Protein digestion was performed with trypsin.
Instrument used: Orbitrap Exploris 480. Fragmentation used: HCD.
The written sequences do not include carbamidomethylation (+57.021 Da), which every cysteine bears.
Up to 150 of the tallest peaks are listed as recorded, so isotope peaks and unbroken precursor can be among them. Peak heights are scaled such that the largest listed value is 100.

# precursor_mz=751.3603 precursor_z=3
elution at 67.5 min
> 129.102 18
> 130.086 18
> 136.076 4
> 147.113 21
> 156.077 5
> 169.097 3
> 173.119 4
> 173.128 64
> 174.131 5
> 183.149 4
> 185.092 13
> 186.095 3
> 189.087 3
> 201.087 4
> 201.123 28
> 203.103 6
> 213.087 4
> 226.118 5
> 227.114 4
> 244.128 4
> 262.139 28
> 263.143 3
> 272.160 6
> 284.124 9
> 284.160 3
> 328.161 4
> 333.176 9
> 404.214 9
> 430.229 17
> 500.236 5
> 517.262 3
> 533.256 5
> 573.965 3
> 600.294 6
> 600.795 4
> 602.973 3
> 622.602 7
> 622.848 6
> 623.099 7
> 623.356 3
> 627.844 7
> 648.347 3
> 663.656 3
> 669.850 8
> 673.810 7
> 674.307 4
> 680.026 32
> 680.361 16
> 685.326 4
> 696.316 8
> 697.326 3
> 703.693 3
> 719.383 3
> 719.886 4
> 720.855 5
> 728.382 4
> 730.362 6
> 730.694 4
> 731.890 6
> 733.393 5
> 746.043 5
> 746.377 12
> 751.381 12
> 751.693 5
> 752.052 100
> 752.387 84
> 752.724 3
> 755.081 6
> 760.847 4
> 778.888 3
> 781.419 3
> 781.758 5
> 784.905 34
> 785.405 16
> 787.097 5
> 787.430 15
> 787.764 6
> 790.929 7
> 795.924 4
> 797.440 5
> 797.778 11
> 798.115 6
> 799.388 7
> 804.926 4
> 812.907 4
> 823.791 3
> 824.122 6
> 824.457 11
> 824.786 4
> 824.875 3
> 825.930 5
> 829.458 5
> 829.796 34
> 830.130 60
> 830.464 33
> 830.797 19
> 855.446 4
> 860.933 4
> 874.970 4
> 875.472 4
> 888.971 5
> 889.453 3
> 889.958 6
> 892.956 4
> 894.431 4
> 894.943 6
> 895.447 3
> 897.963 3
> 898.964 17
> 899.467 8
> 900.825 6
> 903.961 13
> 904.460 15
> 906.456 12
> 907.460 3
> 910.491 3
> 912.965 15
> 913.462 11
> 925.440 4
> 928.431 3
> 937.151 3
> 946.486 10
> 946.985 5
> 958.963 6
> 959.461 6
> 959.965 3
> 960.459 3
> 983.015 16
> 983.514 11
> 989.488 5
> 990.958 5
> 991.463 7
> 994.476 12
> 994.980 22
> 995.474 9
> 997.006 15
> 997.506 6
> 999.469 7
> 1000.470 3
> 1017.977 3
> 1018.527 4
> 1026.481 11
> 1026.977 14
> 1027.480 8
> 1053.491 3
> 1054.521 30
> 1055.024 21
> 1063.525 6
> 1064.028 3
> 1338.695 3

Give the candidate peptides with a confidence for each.
SLAEYIRHNDM(ox)PIYEAADK
Assignment confidence: very strong, 99%

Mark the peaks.
y1 = 147.11, y2 = 262.14, y3 = 333.18, y4 = 404.21, y5 = 533.26, y6 = 696.32, y8 = 906.46, y9 = 1053.49, y16++ = 990.96, y17++ = 1026.48, b2 = 201.12, b3 = 272.16, b10++ = 600.29, b11++ = 673.81, y1-H2O = 129.10, y1-NH3 = 130.09, y2-H2O = 244.13, y9-CH4SO = 989.49, y16-CH4SO++ = 958.96, y17-CH4SO++ = 994.48, a2 = 173.13, imm. Y = 136.08, a2 13C = 174.13, y2 13C = 263.14, b10++ 13C = 600.80, b11++ 13C = 674.31, y8 13C = 907.46, y16-CH4SO++ 13C = 959.46, y16-CH4SO++ 13C2 = 959.97, y16-CH4SO++ 13C3 = 960.46, y16++ 13C = 991.46, y17-CH4SO++ 13C = 994.98, y17-CH4SO++ 13C2 = 995.47, y17++ 13C = 1026.98, y17++ 13C2 = 1027.48

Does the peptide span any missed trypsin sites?
1, C-terminal to R7.

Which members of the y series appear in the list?
y1, y2, y3, y4, y5, y6, y8, y9, y16 and y17.

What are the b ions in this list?
b2, b3, b10 and b11.

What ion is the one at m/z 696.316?
m/z 696.316, ion y6, the last 6 residues (YEAADK), charge 1+.